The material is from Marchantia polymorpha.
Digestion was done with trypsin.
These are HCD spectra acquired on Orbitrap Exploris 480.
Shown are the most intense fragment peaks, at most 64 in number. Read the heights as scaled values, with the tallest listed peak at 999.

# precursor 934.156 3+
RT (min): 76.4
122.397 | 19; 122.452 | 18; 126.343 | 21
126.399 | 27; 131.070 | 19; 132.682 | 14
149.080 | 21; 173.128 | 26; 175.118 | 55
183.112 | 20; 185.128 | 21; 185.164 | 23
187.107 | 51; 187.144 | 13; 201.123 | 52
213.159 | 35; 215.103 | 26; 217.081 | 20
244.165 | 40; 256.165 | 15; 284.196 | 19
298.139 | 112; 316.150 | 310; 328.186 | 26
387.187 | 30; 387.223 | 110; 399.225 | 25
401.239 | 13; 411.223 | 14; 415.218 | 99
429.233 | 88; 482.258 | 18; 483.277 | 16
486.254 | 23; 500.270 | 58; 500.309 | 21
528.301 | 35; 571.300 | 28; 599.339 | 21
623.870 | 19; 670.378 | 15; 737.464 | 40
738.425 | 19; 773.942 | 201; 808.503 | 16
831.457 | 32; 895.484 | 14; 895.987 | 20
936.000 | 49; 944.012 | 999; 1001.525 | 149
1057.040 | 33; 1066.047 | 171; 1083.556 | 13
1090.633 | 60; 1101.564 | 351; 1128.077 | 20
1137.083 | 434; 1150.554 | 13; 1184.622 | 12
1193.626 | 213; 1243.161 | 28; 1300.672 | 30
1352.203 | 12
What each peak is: a2 = 173.128 | y1 = 175.118 | b2-H2O = 183.112 | int. LA = 185.128 | int. VL-CO = 185.164 | int. DV-CO = 187.107 | b2 = 201.123 | int. VL = 213.159 | int. DV = 215.103 | int. TD = 217.081 | int. LAA = 256.165 | int. VLA = 284.196 | b3-H2O = 298.139 | b3 = 316.150 | int. DVL = 328.186 | a4 = 387.223 | int. DVLA = 399.225 | b4 = 415.218 | int. TDVL = 429.233 | a5 = 500.309 | b5 = 528.301 | b6 = 599.339 | y12++ = 623.870 | b7 = 670.378 | y7 = 737.464 | y14++ = 738.425 | y15++ = 773.942 | y8 = 808.503 | y16++ = 831.457 | y17++ = 895.484 | y17++ iso1 = 895.987 | y18++ = 944.012 | y19++ = 1001.525 | y20-H2O++ = 1057.040 | y20++ = 1066.047 | y11 = 1090.633 | y21++ = 1101.564 | y22-H2O++ = 1128.077 | y22++ = 1137.083 | y23-H2O++ = 1184.622 | y23++ = 1193.626 | y24++ = 1243.161 | y25++ = 1300.672
Top hit: VTDVLAAEDPQDATQRPANAPGPVVIR 0.99
Modified residues: none
Bonds covered: 17 of 26
From protein: COP1-interacting protein 7 (AXG93_3544s1010, A0A176VPS5)
Protein's organism: Marchantia polymorpha
Observed mass: 2799.446 Da